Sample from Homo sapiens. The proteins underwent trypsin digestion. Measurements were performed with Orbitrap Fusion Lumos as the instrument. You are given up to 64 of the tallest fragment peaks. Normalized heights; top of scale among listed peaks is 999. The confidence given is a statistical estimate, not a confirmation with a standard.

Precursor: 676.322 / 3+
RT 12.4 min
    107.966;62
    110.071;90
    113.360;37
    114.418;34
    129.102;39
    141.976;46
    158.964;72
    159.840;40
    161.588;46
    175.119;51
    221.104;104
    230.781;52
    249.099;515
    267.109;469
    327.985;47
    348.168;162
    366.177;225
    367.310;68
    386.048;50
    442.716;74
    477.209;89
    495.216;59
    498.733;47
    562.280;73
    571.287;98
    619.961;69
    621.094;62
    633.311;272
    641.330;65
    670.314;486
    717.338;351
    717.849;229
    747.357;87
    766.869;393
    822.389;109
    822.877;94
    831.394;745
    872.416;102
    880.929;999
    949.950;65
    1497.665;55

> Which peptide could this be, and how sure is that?
EHVEVYERTHGQSHYR
P(correct): 99%

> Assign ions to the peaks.
880.929 -> y14++ | 831.394 -> y13++ | 249.099 -> b2-H2O | 670.314 -> parent-H2O+++ | 267.109 -> b2 | 766.869 -> y12++ | 717.338 -> y11++ | 633.311 -> y15+++ | 366.177 -> b3 | 348.168 -> b3-H2O | 822.389 -> y13-H2O++ | 872.416 -> y14-NH3++ | 571.287 -> y9++ | 822.877 -> y13-NH3++ | 110.071 -> H immonium | 477.209 -> b4-H2O | 747.357 -> y6 | 442.716 -> y7++ | 562.280 -> y4 | 495.216 -> b4 | 175.119 -> y1